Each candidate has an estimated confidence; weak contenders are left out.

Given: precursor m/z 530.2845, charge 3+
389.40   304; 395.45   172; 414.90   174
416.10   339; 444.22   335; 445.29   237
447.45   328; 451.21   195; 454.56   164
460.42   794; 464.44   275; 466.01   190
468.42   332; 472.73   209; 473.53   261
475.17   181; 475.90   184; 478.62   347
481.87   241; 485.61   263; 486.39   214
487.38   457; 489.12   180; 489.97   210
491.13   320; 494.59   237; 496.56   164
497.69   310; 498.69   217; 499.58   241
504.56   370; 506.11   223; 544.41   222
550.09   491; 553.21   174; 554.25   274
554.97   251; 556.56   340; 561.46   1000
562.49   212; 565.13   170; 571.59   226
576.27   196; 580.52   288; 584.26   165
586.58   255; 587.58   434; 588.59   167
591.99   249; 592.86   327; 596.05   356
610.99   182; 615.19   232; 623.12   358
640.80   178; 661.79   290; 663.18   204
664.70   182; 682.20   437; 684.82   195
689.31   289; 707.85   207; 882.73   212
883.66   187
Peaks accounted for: 389.40 (y3), 447.45 (y8++), 460.42 (y4), 561.46 (y5), 562.49 (y5 13C), 623.12 (y11++)
Best candidate: EGGTHLTGFKTALTR
ID confidence: 99%
Formula: C69H113N21O22 | Theoretical neutral mass: 1587.8369 Da | Mass error: -3.3 ppm | Share of listed intensity explained: 17% | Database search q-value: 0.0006 | From protein: DNA gyrase subunit B (gyrB, D4GZ01) | Protein's organism: Haloferax volcanii | Observed mass: 1587.832 Da | Order taken from the database: E1-T4, H5-T7, G8-K10, L13-R15

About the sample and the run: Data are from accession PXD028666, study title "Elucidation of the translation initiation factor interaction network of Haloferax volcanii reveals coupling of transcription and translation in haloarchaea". The biological source of the sample is Haloferax volcanii. The sample: material: cytoplasmic extract, nickel affinity eluate; extract: His6-tag co-affinity isolation, tryptic digest. Proteins were proteolysed with trypsin. Instrument and fragmentation method: LTQ Orbitrap Velos, CID. Low-resolution MS/MS; allow 0.5 m/z on fragment masses.